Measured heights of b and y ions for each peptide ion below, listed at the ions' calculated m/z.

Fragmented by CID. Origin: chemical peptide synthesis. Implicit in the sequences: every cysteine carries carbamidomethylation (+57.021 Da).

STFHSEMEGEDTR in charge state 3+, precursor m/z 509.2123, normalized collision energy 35
175.119 4 y1
189.087 5 b2
237.111 2 b4^2
260.622 4 y4^2
276.167 35 y2
289.132 9 y5^2
336.155 3 b3
345.148 4 b6^2
353.654 5 y6^2
391.194 30 y3
410.668 13 b7^2
419.174 12 y7^2
473.214 7 b4
475.190 85 b8^2
483.695 3 y8^2
520.236 16 y4
527.211 2 y9^2
560.246 3 b5
568.222 20 b10^2
577.258 100 y5
595.741 2 y10^2
625.735 37 b11^2
669.275 30 y11^2
676.259 2 b12^2
689.289 21 b6
706.300 24 y6
719.799 2 y12^2
820.329 19 b7
837.341 3 y7
949.372 14 b8
1006.393 3 b9

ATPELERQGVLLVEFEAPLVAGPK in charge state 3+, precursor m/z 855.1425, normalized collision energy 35
301.187 3 y3
372.224 6 y4
376.737 1 y8^2
471.293 2 y5
512.271 2 b5
514.792 1 y10^2
541.285 4 b10^2
579.314 1 y11^2
584.377 1 y6
597.828 10 b11^2
628.848 2 y12^2
641.314 2 b6
654.370 33 b12^2
681.429 94 y7
685.390 3 y13^2
703.904 42 b13^2
741.932 5 y14^2
752.466 64 y8
768.425 54 b14^2
791.466 3 y15^2
797.415 4 b7
819.977 5 y16^2
841.959 34 b15^2
881.509 35 y9
884.006 2 y17^2
906.481 67 b16^2
925.474 3 b8
941.999 100 b17^2
982.495 2 b9
1026.578 2 y19^2
1028.578 35 y10
1047.068 4 b19^2
1081.564 11 b10
1083.120 1 y20^2
1096.602 19 b20^2
1132.120 30 b21^2
1147.641 1 y21^2
1157.620 24 y11
1160.631 5 b22^2
1194.648 7 b11
1196.168 2 y22^2
1256.688 6 y12
1307.732 7 b12
1369.773 2 y13
1406.800 6 b13

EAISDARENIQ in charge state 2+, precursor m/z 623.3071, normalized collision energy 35
201.087 18 b2
260.160 2 y2
314.171 14 b3
374.203 1 y3
401.203 6 b4
423.209 1 y7^2
466.725 30 y8^2
503.246 2 y4
516.230 16 b5
523.267 72 y9^2
550.273 3 b10^2
558.786 6 y10^2
587.267 15 b6
659.347 61 y5
730.384 55 y6
743.368 2 b7
845.411 44 y7
932.443 100 y8
1045.527 10 y9

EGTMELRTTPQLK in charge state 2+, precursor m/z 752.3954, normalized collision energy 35
260.197 14 y2
478.798 11 y8^2
485.308 69 y4
543.319 9 y9^2
548.202 11 b5
558.771 3 b10^2
586.356 14 y5
608.840 11 y10^2
622.801 14 b11^2
659.363 17 y11^2
661.286 9 b6
679.343 17 b12^2
687.404 77 y6
687.874 20 y12^2
817.387 14 b7
843.505 26 y7
918.435 9 b8
956.589 86 y8
1019.483 100 b9
1085.631 14 y9
1216.672 9 y10
1244.594 54 b11
1357.678 49 b12

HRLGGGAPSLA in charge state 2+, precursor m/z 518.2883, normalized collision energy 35
203.139 4 y2
290.171 3 y3
294.167 9 b2
325.180 3 b7^2
373.706 10 b8^2
387.224 31 y4
407.251 2 b3
417.222 35 b9^2
458.261 3 y5
464.273 2 b4
473.764 100 b10^2
578.316 3 b6
629.325 2 y8
649.353 66 b7
742.409 7 y9
746.406 1 b8
833.438 8 b9
898.510 3 y10